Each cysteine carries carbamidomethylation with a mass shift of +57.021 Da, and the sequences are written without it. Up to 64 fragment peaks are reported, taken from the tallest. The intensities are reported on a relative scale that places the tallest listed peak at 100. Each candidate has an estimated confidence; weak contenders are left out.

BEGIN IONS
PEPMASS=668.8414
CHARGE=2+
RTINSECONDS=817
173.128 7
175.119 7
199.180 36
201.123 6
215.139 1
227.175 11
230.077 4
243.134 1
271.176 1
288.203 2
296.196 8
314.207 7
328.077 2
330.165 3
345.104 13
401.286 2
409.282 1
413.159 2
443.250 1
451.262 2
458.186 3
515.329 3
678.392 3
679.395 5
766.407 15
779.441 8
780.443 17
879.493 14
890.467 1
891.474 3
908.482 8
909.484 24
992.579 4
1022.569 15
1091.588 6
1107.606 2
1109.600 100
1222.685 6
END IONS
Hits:
- DNDLLVSELYR | 95%
PTMs: none; Chemical formula: C58H93N15O21; Calculated monoisotopic mass: 1335.6670 Da; Precursor mass error: +0.9 ppm; Intensity explained: 18%; Residues whose order the peaks leave open: D1-N2, V6-E8, L9-Y10
Fragment matches: y1 = 175.119 | y3 = 451.262 | y6 = 766.407 | y7 = 879.493 | y8 = 992.579 | y9 = 1107.606 | b2 = 230.077 | b3 = 345.104 | b4 = 458.186 | b3-NH3 = 328.077

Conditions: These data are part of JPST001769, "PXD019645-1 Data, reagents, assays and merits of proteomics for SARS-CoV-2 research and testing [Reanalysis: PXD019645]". enzyme=trypsin. Measured on Orbitrap Fusion Lumos.